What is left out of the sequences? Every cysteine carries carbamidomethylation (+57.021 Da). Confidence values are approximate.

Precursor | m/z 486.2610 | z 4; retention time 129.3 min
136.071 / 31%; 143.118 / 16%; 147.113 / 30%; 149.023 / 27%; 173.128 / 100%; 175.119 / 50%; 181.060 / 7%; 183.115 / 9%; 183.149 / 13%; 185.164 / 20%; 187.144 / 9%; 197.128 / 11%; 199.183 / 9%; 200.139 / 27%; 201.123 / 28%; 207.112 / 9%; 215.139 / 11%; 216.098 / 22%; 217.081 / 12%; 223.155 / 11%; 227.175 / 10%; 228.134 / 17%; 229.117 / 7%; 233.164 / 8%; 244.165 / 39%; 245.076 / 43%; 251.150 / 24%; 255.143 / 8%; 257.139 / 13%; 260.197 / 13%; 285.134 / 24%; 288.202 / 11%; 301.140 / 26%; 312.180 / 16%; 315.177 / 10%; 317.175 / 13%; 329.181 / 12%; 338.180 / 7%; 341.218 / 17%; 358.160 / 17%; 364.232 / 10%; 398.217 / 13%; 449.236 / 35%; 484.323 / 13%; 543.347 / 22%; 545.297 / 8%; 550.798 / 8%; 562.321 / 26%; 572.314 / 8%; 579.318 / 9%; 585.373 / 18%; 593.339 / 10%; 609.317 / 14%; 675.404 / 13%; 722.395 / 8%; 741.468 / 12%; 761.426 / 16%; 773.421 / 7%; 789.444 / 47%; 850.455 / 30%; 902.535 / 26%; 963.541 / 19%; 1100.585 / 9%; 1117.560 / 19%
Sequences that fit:
1. VTNLLHFPLDHTFYPK (prob. 90%)
Modifications: none | Chemical formula: C94H136N22O23 | Share of listed intensity explained: 19% | Bond coverage: 4 of 15
Identified fragments: 147.113 -> y1 | 173.128 -> a2 | 183.115 -> b2-H2O | 201.123 -> b2 | 244.165 -> y2 | 1117.560 -> y9

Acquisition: The sample comes from Schistosoma mansoni. Experimental condition: material: male head; time: adult, 45 days after mouse infection; sex: male. Proteolysis: trypsin.